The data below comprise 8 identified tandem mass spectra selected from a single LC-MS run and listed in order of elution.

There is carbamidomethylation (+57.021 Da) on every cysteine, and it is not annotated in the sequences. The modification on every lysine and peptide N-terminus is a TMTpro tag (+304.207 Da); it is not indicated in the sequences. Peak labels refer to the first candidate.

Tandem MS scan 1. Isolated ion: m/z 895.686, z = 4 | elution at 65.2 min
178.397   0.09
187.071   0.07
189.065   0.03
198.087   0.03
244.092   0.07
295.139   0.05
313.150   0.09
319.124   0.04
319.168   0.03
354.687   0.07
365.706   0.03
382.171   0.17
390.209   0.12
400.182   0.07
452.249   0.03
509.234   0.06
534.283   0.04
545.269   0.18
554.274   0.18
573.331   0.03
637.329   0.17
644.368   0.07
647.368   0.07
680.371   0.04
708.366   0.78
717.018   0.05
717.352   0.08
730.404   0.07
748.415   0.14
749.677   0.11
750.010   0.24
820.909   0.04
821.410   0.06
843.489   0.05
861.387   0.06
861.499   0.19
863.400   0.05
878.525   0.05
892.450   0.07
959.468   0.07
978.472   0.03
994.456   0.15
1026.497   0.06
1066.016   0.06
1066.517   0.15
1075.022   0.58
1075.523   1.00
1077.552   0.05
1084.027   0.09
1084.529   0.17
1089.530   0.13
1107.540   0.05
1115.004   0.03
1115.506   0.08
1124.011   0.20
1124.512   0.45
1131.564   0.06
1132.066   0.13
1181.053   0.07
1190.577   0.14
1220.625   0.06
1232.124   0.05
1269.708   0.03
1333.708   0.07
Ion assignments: y3 +QSR (390.209), y9 (994.456), y11 +PV (1190.577), y20^2 (1124.011), y20^3 (749.677), b1 +M(ox) (452.249), b3 +GQ (637.329), b4 +A (708.366), b6 +PS (892.450), b8 +QS (1107.540), b9 +L (1220.625), b10 +L (1333.708), y10-H2O (1075.523), y15-H3PO4^2 (820.909), y15-NH3^2 (861.387), y19-H3PO4^2 (1026.497), y20-H3PO4^2 (1075.022), y20-H2O^2 (1115.004), y20-NH3^2 (1115.506), y21-H3PO4^2 (1131.564), b3-CH4SO (573.331), b4-CH4SO (644.368), b8-H2O (1089.530), b10-CH4SO (1269.708), a4 (680.371), int(QD) (244.092), int(PSQ-H2O) (295.139), int(PSQ) (313.150), int(PSQS) (400.182), int(PPAQD) (509.234), y20^3 isotope (750.010), y15-H3PO4^2 isotope (821.410), y20^2 isotope (1124.512), y21-H3PO4^2 isotope (1132.066)
Peptide: M(ox)GQAPSQSLLPPAQDQPRS(ph)PVPSAFSDQSR (0.90)

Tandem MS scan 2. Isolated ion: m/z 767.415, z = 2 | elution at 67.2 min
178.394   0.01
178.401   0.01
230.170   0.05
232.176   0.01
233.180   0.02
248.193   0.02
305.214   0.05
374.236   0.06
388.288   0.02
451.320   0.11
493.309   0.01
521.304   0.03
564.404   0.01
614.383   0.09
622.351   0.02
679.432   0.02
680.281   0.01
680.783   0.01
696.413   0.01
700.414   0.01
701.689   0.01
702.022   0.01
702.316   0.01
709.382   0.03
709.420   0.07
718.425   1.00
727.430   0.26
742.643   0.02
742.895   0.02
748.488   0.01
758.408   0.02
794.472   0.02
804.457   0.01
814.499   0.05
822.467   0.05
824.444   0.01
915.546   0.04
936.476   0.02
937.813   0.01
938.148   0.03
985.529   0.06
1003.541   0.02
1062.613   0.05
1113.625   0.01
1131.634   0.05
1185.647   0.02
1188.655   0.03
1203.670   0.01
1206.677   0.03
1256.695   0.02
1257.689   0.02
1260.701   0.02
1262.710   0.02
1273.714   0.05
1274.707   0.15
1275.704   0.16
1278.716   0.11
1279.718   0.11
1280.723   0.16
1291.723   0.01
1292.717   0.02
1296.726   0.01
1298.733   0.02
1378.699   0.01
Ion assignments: y1 +K (451.320), y2 +Y (614.383), y4 +SL (814.499), y5 +T (915.546), y6 +F (1062.613), b2-H3PO4 (521.304), b3-H3PO4 (622.351), b3-H2O (702.316), b4-H3PO4 (709.382), b5-H3PO4 (822.467), b6-H3PO4 (985.529), precursor-H3PO4^2 (718.425), precursor-H2O^2 (758.408), cleaved tag (305.214)
Peptide: S(ph)FTSLYK (0.99)

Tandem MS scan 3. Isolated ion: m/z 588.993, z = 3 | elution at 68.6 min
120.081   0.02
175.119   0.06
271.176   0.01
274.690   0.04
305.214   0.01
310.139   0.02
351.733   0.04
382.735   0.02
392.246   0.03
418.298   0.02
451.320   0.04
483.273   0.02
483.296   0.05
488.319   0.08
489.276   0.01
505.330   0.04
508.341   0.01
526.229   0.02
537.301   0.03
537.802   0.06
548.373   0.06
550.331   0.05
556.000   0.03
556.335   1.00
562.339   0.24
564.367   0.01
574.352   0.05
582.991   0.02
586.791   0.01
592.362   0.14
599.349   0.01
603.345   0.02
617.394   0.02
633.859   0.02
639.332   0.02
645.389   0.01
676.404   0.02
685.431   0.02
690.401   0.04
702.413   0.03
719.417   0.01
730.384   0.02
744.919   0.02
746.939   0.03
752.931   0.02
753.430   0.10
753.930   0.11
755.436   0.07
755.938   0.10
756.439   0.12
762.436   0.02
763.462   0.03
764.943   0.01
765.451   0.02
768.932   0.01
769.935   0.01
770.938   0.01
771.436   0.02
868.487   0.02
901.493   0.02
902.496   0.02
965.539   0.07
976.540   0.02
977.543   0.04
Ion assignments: y1 +R (175.119), y4 +SII (488.319), y5 +D (603.345), y6 +V (702.413), b1 +L (418.298), b3^2 +QR (351.733), b8^2 (639.332), y2-NH3 (271.176), y7-H3PO4 (771.436), y8-H3PO4 (868.487), y9-H3PO4 (965.539), y9-H3PO4^2 (483.273), b3-NH3 (685.431), b6-H3PO4^2 (483.296), b9-H3PO4^2 (633.859), b10-H3PO4^2 (690.401), b10-H2O^2 (730.384), b11-H3PO4^2 (746.939), precursor-H3PO4^3 (556.335), precursor-H2O^3 (582.991), cleaved tag (305.214)
Peptide: LQRPPS(ph)VDSIIR (0.99)

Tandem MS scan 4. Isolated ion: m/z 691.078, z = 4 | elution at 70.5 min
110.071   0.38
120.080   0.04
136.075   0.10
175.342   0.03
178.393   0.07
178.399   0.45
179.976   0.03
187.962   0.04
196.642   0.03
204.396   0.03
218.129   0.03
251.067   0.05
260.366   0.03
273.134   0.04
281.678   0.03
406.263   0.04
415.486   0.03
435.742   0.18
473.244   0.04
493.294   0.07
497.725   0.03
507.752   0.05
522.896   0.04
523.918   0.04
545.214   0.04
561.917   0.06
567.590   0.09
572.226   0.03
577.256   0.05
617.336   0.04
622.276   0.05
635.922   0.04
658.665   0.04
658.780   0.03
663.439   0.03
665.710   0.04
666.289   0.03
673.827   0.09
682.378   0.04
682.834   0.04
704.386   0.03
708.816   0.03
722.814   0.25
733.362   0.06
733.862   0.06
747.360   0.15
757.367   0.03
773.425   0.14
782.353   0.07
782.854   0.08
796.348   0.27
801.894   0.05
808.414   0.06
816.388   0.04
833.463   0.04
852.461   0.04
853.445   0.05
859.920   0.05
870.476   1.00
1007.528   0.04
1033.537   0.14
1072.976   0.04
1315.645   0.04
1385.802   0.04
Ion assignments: y5 (617.336), y7 +GV (773.425), y8 +P (870.476), y8^2 (435.742), y9 +Y (1033.537), b1 +T (406.263), b2 +S (493.294), b5 +PMS (808.414), b6^2 +H (473.244), b10^2 (722.814), b11^2 +F (796.348), b16^2 (1072.976), y8-H2O (852.461), y8-NH3 (853.445), y15-H3PO4^2 (859.920), b7-H3PO4^2 (507.752), b10-H3PO4^2 (673.827), b11-H3PO4^2 (747.360), immonium H (110.071), immonium F (120.080), immonium Y (136.075)
Peptide: TSPMSHS(ph)FANFHYPGVQNLSR (0.99)

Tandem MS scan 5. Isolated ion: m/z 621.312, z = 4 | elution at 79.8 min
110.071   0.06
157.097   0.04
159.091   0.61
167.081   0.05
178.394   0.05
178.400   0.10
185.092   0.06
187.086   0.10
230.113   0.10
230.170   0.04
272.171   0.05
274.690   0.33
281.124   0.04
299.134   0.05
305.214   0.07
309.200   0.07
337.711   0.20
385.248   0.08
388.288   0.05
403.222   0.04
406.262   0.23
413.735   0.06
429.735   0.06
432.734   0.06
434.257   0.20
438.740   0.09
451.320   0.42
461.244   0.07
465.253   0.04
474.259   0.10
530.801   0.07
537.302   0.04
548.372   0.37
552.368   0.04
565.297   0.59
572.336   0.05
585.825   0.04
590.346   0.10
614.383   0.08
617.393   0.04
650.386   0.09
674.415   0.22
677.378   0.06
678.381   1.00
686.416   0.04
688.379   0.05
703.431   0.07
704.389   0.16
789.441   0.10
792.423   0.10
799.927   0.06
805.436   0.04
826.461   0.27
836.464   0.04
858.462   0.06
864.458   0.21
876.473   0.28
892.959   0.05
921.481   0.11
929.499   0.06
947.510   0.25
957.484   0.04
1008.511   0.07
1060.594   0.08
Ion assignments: y1 +K (451.320), y2 +P (548.372), y2^2 (274.690), b1 +E (434.257), b2 +M (565.297), b3 +L (678.381), b4 +W (864.458), b5 +G (921.481), b6 +S (1008.511), y3-H3PO4 (617.393), y3-H3PO4^2 (309.200), y4-H3PO4 (674.415), y4-H3PO4^2 (337.711), y5-H3PO4 (789.441), y6-H3PO4 (876.473), y6-H3PO4^2 (438.740), y7-H3PO4 (947.510), y7-H3PO4^2 (474.259), y8-H3PO4 (1060.594), y8-H3PO4^2 (530.801), a1 (406.262), a2 (537.302), a3 (650.386), a4 (836.464), int(TQ) (230.113), immonium W (159.091), cleaved tag (305.214)
Peptide: EMLWGSSTQLASDGS(ph)PK (0.99)

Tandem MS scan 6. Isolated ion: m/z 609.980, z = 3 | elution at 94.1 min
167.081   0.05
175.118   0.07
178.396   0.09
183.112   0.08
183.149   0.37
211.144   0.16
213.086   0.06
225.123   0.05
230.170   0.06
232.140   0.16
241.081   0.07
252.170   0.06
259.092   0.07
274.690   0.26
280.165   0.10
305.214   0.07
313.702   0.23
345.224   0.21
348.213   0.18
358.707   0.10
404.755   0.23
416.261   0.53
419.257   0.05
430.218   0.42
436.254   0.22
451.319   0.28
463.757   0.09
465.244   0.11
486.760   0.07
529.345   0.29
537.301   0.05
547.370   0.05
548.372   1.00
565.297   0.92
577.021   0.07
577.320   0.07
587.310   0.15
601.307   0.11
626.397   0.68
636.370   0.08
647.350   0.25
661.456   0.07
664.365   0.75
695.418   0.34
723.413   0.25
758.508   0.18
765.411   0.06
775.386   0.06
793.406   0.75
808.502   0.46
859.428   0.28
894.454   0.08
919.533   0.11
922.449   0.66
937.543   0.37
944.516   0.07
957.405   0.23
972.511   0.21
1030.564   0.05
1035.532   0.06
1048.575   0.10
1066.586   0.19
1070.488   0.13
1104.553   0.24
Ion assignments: y1 +R (175.118), y2 +G (232.140), y3 +L (345.224), y4 +A (416.261), y5 +L (529.345), y6 +P (626.397), y6^2 (313.702), b1 +M (436.254), b2 +E (565.297), b3 +V (664.365), b4 +E (793.406), b5 +E (922.449), b6 +L (1035.532), y7-H3PO4 (695.418), y7-H3PO4^2 (348.213), y8-H3PO4 (808.502), y8-H3PO4^2 (404.755), y9-H3PO4 (937.543), y10-H3PO4 (1066.586), b7-H3PO4 (1104.553), a2 (537.301), a3 (636.370), a4 (765.411), a5 (894.454), precursor-H3PO4^3 (577.320), int(PL-CO) (183.149), int(PL) (211.144), int(EE-H2O) (241.081), int(EE) (259.092), cleaved tag (305.214)
Peptide: MEVEELS(ph)PLALGR (0.99)

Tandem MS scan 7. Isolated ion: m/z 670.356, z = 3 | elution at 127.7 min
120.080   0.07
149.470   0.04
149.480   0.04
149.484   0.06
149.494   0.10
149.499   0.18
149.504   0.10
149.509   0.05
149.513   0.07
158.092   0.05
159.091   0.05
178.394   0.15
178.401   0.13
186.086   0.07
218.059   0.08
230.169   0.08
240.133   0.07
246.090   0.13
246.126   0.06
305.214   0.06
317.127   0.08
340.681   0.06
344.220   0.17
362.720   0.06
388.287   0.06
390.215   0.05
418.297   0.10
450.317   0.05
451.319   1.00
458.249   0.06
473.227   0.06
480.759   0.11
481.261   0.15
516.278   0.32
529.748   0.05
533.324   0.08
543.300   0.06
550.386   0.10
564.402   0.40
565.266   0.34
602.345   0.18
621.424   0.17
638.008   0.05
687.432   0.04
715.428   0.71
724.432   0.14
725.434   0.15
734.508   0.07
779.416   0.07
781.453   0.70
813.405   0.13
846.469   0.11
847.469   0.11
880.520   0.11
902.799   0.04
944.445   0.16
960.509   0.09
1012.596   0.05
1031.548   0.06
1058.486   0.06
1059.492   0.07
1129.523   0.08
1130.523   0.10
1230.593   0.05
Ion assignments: y1 +K (451.319), y2 +L (564.402), y3 +C (724.432), y3^2 (362.720), y4 +G (781.453), y5 +V (880.520), b1 +I (418.297), b2 +D (533.324), b4 +S(ph)L (813.405), b5 +M (944.445), b6 +N (1058.486), b7 +A (1129.523), b3-H3PO4 (602.345), b4-H3PO4 (715.428), b5-H3PO4 (846.469), b6-H3PO4 (960.509), b7-H3PO4 (1031.548), int(NA-CO) (158.092), int(NA) (186.086), int(GC) (218.059), int(MN) (246.090), int(MNA) (317.127), cleaved tag (305.214), b5-H3PO4 isotope (847.469), b6 isotope (1059.492), b7 isotope (1130.523)
Peptide: IDS(ph)LMNAVGCLK (0.99)

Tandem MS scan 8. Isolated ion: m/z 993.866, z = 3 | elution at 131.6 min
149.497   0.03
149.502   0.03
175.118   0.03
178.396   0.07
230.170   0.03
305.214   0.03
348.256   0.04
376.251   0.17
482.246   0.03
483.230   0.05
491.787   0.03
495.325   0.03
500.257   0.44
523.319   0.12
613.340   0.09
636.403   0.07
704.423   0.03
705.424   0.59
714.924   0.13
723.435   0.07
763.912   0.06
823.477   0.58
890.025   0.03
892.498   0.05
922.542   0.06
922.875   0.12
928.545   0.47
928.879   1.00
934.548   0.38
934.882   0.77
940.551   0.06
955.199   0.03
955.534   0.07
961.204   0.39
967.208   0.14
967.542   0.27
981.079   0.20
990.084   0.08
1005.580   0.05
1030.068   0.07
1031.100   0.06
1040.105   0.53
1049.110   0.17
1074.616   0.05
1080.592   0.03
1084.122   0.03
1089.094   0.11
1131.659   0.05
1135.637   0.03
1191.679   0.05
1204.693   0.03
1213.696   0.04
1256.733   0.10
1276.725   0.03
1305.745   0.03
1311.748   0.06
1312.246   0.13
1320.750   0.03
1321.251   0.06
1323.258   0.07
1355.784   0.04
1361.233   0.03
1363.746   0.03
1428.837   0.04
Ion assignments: y1 +R (175.118), y6 (500.257), y7 +L (613.340), y9 +PL (823.477), y15^2 (763.912), y21^2 (1089.094), b1 +A (376.251), b2 +F (523.319), b3 +L (636.403), y6-NH3 (483.230), y10-H3PO4 (892.498), y11-H3PO4 (1005.580), y15-H3PO4 (1428.837), y15-H3PO4^2 (714.924), y21-H3PO4^2 (1040.105), b4-H3PO4 (705.424), b10-H3PO4 (1355.784), b14-H3PO4^2 (890.025), b16-H3PO4^2 (1030.068), b19-H3PO4^2 (1191.679), a1 (348.256), a2 (495.325), precursor-H3PO4^3 (961.204), cleaved tag (305.214)
Peptide: AFLS(ph)PPTLLEGPLRLS(ph)PLLPGGGGR (0.90)

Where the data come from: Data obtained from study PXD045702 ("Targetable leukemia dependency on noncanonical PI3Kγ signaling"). Species of origin: Homo sapiens. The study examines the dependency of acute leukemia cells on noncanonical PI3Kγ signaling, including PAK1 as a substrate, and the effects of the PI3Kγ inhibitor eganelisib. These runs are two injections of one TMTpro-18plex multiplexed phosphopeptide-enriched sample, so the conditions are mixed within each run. Urea lysis, reduction/alkylation, LysC/trypsin digestion, TMTpro-18plex labelling, Fe-NTA phosphopeptide enrichment (mini-phos), StageTip desalting; nanoLC on Accucore C18 column, Orbitrap Fusion Lumos with FAIMSpro, high-resolution MS2. For digestion, trypsin was used. Mass spectrometer: Orbitrap Fusion Lumos. Fragmentation method: HCD.